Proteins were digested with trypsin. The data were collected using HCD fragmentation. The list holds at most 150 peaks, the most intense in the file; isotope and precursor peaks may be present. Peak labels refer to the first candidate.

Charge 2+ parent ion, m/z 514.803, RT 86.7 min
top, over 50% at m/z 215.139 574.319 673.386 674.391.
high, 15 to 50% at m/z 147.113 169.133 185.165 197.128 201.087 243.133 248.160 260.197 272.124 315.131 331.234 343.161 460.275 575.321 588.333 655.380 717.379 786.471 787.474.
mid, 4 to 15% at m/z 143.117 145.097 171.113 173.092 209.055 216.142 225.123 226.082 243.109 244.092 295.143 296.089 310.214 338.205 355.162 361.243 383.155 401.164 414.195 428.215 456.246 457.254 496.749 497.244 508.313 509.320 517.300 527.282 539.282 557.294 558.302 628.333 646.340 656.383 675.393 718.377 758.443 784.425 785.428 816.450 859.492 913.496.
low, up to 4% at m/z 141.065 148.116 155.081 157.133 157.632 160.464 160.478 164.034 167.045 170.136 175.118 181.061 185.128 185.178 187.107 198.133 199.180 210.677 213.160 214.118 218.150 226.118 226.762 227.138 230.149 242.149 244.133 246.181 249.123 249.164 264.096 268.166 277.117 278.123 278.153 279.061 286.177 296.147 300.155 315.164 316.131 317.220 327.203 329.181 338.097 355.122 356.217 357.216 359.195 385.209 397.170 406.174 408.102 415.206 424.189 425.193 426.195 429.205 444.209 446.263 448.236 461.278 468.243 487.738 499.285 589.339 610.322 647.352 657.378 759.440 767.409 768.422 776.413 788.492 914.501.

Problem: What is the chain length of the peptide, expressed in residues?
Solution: Its length is 9 residues.

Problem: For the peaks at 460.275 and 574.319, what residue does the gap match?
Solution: Gap 114.044: asparagine (N), residue mass 114.043.

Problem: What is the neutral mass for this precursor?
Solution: A neutral mass of 1027.591 Da follows from (m/z − 1.00728) × 2.

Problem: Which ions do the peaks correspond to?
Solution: 147.113 y1 +K | 260.197 y2 +L | 331.234 y3 +A | 460.275 y4 +E | 574.319 y5 +N | 673.386 y6 +V | 786.471 y7 +I | 243.133 b2 +EL | 356.217 b3 +I | 557.294 y5-NH3 | 655.380 y6-H2O | 225.123 b2-H2O | 338.205 b3-H2O | 215.139 a2 | 157.133 internal-AL-CO | 185.128 internal-AL | 185.165 internal-IV-CO | 201.087 internal-EA | 213.160 internal-IV | 214.118 internal-VN | 226.082 internal-NE-H2O | 244.092 internal-NE | 315.131 internal-NEA | 327.203 internal-IVN | 343.161 internal-VNE | 414.195 internal-VNEA | 428.215 internal-NEAL | 456.246 internal-IVNE | 148.116 y1 M+1 | 216.142 a2 M+1 | 316.131 internal-NEA M+1 | 461.278 y4 M+1 | 558.302 y5-NH3 M+1 | 575.321 y5 M+1 | 656.383 y6-H2O M+1 | 674.391 y6 M+1 | 675.393 y6 M+2 | 787.474 y7 M+1

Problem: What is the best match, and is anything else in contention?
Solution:
  ELIVNEALK (0.99)
Probable second peptide in the scan: TAIAEAAPVAEAEAVK, 3+, precursor 514.28. Ions: 173.092 b2 | 246.181 y2 | 286.177 b3 | 317.220 y3 | 446.263 y4 | 517.300 y5 | 628.333 b7 | 646.340 y6 | 717.379 y7 | 816.450 y8 | 913.496 y9